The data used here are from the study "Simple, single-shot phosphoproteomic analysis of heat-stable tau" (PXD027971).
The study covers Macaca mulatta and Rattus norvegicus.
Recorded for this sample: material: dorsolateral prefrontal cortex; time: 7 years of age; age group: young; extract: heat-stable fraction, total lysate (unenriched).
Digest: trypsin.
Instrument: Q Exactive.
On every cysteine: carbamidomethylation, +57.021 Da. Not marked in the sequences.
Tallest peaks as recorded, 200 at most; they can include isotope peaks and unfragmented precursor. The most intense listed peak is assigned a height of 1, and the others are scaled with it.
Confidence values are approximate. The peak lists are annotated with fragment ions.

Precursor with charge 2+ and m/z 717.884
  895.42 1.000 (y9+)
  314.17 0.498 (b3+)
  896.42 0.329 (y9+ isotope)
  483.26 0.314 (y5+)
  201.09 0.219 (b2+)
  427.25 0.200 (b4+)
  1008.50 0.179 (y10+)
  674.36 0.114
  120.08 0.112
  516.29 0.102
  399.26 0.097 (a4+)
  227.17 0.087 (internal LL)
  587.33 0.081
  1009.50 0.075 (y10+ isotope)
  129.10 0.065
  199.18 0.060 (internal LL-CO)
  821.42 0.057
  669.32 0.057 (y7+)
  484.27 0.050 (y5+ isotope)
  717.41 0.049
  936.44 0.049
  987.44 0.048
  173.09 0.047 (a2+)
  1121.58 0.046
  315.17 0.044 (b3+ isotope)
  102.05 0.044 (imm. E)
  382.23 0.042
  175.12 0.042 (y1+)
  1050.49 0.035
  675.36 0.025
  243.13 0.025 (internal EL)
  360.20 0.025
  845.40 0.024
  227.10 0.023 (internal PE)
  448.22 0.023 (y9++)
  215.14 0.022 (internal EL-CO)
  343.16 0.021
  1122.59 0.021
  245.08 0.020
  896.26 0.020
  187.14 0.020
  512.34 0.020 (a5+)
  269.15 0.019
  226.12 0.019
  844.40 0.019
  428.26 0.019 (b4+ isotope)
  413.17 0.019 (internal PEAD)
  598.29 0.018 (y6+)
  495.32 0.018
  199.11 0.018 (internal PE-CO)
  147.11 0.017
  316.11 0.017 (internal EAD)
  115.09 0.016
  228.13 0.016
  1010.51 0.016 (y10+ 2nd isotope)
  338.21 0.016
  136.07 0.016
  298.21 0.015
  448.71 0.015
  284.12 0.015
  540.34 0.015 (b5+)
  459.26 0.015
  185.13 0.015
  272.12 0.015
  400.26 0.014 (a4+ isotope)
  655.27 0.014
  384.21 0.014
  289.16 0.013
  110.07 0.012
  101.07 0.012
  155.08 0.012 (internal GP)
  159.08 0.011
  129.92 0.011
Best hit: AELLLPEADGPGPR, probability 99%
Modified residues: none; Theoretical neutral mass: 1433.7514 Da; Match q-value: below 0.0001; Neutral mass: 1433.753 Da